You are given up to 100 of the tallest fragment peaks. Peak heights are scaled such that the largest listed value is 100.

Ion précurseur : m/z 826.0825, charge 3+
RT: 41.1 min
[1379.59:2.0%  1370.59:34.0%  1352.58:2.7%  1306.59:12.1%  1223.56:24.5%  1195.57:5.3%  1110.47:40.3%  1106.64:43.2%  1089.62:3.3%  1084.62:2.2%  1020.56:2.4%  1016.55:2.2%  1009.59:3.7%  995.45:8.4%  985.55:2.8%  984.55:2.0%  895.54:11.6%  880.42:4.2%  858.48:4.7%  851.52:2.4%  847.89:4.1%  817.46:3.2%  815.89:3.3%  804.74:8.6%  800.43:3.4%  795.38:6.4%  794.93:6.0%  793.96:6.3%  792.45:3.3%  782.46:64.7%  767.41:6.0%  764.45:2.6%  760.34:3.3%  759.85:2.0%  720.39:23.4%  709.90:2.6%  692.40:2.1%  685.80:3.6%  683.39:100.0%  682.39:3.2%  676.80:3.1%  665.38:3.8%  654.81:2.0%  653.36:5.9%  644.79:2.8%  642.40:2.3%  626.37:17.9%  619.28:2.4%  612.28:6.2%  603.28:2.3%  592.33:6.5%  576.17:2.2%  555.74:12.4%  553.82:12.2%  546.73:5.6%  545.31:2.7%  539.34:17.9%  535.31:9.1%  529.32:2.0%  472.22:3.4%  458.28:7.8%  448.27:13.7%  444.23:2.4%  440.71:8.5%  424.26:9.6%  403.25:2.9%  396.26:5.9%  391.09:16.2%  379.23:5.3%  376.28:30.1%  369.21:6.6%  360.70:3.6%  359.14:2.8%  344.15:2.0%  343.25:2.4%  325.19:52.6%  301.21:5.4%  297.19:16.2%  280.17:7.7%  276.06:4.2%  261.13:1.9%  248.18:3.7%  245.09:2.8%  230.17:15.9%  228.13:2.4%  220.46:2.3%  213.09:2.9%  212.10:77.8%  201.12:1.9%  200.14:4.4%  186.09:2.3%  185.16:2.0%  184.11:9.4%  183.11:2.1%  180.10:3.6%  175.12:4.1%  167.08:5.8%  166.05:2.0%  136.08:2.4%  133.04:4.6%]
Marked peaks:
y(1) 376.28
y(2) 539.34
y(3) 626.37
y(4) 683.39
y(5) 782.46
y(6) 895.54
y(7) 1009.59
y(8) 1106.64
y(8)++ 553.82
b(1) 301.21
b(2) 448.27
b(3) 535.31
b(4) 592.33
b(5) 720.39
b(6) 880.42
b(7) 995.45
b(8) 1110.47
b(9) 1223.56
b(10) 1370.59
y(4)-H2O 665.38
y(5)-H2O 764.45
y(8)-NH3 1089.62
y(8)-NH3++ 545.31
b(10)-CH4SO 1306.59
b(10)-H2O 1352.58
a(5) 692.40
precursor-CH4SO+++ 804.74
int. PN-CO 184.11
int. GQ 186.09
int. NI-CO 200.14
int. PN 212.10
int. NI 228.13
int. M(+15.99)P 245.09
int. LM(+15.99) 261.13
int. C(+57.02)D 276.06
int. PNI 325.19
int. DDL 344.15
int. M(+15.99)PN 359.14
int. C(+57.02)DD 391.09
int. PNIV 424.26
int. LM(+15.99)PN 472.22
imm C(cam) 133.04
imm Y 136.08
whole tag 230.17
Candidate: (+229.16)-AFSGQC(+57.02)DDLM(+15.99)PNIVGSYK(+229.16) 0.99
Formula: C102[13C]8H172N24[15N]2O34S2; Calculated monoisotopic mass: 2475.2180 Da; Backbone bonds with an ion: 17 of 17; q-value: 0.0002; Protein: Phosphotransacetylase family protein (DQK91_02045, A0A6P1ZLQ5); Species: Oceanidesulfovibrio marinus; Measured neutral mass: 2475.226 Da; Order not fixed by the main ion series: none

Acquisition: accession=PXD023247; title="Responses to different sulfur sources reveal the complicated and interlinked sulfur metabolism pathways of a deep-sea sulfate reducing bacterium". Sample from Oceanidesulfovibrio marinus. Cleavage enzyme: trypsin. Instrument: Q Exactive Plus (fragmentation by HCD).